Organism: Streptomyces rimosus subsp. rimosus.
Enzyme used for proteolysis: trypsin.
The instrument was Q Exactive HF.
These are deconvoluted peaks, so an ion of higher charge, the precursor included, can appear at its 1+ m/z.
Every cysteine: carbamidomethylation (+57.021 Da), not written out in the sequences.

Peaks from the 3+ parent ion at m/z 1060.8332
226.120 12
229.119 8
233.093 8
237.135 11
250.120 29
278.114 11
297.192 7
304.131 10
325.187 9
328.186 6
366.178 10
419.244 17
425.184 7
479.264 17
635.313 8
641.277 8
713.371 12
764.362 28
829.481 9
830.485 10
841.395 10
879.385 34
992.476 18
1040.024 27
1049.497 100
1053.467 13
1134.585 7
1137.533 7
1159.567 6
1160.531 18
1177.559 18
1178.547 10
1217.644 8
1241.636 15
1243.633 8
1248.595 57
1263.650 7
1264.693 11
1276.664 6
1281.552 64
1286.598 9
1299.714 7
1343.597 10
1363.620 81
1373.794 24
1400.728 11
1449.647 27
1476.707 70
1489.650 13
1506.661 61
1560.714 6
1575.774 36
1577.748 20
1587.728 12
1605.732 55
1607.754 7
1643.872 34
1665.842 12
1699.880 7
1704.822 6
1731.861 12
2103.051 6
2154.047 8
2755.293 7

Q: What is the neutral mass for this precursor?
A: Multiplying (m/z − 1.00728) by 3 gives a neutral mass of 3179.478 Da.

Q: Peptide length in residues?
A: 30 residues in total.

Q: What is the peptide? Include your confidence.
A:
1. YSAFTDRPDGGNPAGVVLDAQGLDETDMLR - 99%

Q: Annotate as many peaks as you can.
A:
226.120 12 internal PAG
229.119 8 internal LD
233.093 8 b2-H2O
237.135 11 n/a
250.120 29 n/a
278.114 11 n/a
297.192 7 n/a
304.131 10 b3-H2O
325.187 9 internal PAGV
328.186 6 internal VLD
366.178 10 n/a
419.244 17 y3
425.184 7 n/a
479.264 17 n/a
635.313 8 y5
641.277 8 b12 2+
713.371 12 n/a
764.362 28 y6
829.481 9 n/a
830.485 10 n/a
841.395 10 b7
879.385 34 y7
992.476 18 y8
1040.024 27 n/a
1049.497 100 y9
1053.467 13 b9
1134.585 7 n/a
1137.533 7 n/a
1159.567 6 n/a
1160.531 18 y10-NH3
1177.559 18 y10
1178.547 10 n/a
1217.644 8 n/a
1241.636 15 n/a
1243.633 8 n/a
1248.595 57 y11
1263.650 7 n/a
1264.693 11 n/a
1276.664 6 n/a
1281.552 64 b12
1286.598 9 n/a
1299.714 7 n/a
1343.597 10 n/a
1363.620 81 y12
1373.794 24 n/a
1400.728 11 n/a
1449.647 27 b14
1476.707 70 y13
1489.650 13 b15-NH3
1506.661 61 b15
1560.714 6 n/a
1575.774 36 y14
1577.748 20 a16
1587.728 12 b16-H2O
1605.732 55 b16
1607.754 7 n/a
1643.872 34 n/a
1665.842 12 n/a
1699.880 7 n/a
1704.822 6 b17
1731.861 12 y16
2103.051 6 n/a
2154.047 8 n/a
2755.293 7 n/a

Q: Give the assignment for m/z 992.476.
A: Assignment for m/z 992.476: y8, i.e. the last 8 residues (LDETDMLR), charge 1+.

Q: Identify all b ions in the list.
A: b7, b9, b12, b14, b15, b16 and b17.

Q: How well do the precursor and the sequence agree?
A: The deviation from the calculated m/z of 1060.8349 is -1.6 ppm.

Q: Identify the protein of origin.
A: Isomerase YddE (yddE2, A0ABY3ZG13), residues 6 to 35.